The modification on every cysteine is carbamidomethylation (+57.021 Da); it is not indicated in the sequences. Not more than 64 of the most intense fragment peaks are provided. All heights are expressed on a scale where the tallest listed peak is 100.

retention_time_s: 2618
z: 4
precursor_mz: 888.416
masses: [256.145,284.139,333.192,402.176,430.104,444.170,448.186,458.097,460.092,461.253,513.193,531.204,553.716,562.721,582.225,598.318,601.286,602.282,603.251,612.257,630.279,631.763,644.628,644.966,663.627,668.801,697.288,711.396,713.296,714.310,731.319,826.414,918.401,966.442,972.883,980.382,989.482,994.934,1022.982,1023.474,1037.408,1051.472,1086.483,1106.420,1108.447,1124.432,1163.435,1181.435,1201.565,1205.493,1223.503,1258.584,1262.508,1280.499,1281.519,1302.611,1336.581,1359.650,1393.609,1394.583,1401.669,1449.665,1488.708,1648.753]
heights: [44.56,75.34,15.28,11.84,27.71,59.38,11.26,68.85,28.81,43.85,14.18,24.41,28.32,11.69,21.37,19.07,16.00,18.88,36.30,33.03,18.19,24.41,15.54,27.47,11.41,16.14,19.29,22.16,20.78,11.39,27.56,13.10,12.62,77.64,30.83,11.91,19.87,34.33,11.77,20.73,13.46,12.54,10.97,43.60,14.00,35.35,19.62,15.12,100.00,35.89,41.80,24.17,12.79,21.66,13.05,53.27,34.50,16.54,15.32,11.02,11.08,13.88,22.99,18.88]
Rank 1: none found

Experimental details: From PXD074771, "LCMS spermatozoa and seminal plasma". The sample was taken from Equus caballus. Proteins were subjected to digestion with trypsin. Setup: Q Exactive HF, HCD.